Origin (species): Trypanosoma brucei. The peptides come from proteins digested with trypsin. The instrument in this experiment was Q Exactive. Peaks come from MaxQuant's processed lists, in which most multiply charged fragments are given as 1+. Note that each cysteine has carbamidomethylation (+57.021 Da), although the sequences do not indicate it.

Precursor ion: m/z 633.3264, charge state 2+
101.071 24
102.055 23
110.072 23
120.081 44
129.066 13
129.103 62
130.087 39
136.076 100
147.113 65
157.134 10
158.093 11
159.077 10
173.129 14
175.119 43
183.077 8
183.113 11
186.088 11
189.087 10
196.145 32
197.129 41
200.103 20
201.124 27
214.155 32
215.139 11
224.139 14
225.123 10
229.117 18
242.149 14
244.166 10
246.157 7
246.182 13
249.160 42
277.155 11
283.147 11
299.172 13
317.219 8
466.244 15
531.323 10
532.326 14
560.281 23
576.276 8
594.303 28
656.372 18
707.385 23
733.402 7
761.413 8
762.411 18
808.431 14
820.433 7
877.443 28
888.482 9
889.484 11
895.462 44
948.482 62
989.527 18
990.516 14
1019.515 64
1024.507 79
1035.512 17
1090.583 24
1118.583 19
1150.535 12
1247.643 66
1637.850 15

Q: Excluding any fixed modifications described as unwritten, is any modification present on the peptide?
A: None to report.

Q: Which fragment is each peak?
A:
175.119 y1 +R
466.244 y3 +QY
594.303 y4 +Q
707.385 y5 +L
808.431 y6 +T
895.462 y7 +S
1024.507 y8 +E
242.149 b2 +QI
158.093 y1-NH3
877.443 y7-H2O
224.139 b2-H2O
225.123 b2-NH3
101.071 a1
214.155 a2
102.055 Imm-E
136.076 Imm-Y

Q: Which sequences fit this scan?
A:
1. QIESTLQQYR - 99%

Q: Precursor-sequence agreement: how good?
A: The theoretical value, m/z 633.3279, yields a relative error of -2.3 ppm.

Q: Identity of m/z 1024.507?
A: m/z 1024.507 represents y8, namely the last 8 residues (ESTLQQYR), charge 1+.

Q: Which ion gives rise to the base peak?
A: The ion Imm-Y accounts for m/z 136.076: the immonium ion of tyrosine.